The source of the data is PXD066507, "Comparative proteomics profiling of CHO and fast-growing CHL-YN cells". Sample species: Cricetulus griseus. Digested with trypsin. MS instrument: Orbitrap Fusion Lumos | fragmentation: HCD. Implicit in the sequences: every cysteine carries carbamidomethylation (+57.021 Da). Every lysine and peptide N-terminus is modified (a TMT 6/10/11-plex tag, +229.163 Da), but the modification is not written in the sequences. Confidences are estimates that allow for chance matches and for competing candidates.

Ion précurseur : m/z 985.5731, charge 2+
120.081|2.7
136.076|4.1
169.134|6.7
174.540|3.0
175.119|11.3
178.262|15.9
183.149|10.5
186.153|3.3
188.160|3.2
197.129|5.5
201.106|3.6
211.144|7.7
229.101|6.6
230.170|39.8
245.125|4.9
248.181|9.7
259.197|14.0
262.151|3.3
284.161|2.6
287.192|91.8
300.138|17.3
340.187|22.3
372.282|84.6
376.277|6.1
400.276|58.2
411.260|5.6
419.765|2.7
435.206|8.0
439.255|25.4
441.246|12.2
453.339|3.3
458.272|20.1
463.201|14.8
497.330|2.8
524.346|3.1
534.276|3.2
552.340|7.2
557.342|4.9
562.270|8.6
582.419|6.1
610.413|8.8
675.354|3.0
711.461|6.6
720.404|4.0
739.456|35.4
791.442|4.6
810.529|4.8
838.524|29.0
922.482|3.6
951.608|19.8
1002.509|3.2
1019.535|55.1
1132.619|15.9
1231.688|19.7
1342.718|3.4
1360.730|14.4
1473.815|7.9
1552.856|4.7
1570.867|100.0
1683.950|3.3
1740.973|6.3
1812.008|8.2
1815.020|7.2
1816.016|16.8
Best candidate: GIPIEVIPMAYVPVSR, 99%
PTMs: only the fixed ones
Formula: C89[13C]4H153N20[15N]O23S
Measured neutral mass: 1969.132 Da
Residues whose order the peaks leave open: P13-V14
Matched peaks: y(1) = 175.119 | y(2) = 262.151 | y(4) = 458.272 | y(5) = 557.342 | y(6) = 720.404 | y(7) = 791.442 | y(8) = 922.482 | y(9) = 1019.535 | y(10) = 1132.619 | y(11) = 1231.688 | y(12) = 1360.730 | y(13) = 1473.815 | y(14) = 1570.867 | y(15) = 1683.950 | b(1) = 287.192 | b(2) = 400.276 | b(3) = 497.330 | b(4) = 610.413 | b(5) = 739.456 | b(6) = 838.524 | b(7) = 951.608 | y(2)-NH3 = 245.125 | y(4)-NH3 = 441.246 | y(9)-NH3 = 1002.509 | y(12)-H2O = 1342.718 | y(14)-H2O = 1552.856 | a(1) = 259.197 | a(2) = 372.282 | a(4) = 582.419 | a(5) = 711.461 | a(6) = 810.529 | internal VP-CO = 169.134 | internal IP-CO = 183.149 | internal VP = 197.129 | internal PM-CO = 201.106 | internal IP = 211.144 | internal PM = 229.101 | internal PVS = 284.161 | internal PMA = 300.138 | internal PIE = 340.187 | internal PIEV = 439.255 | internal PMAY = 463.201 | internal PIEVI = 552.340 | internal PMAYV = 562.270 | Y immonium = 136.076 | intact tag = 230.170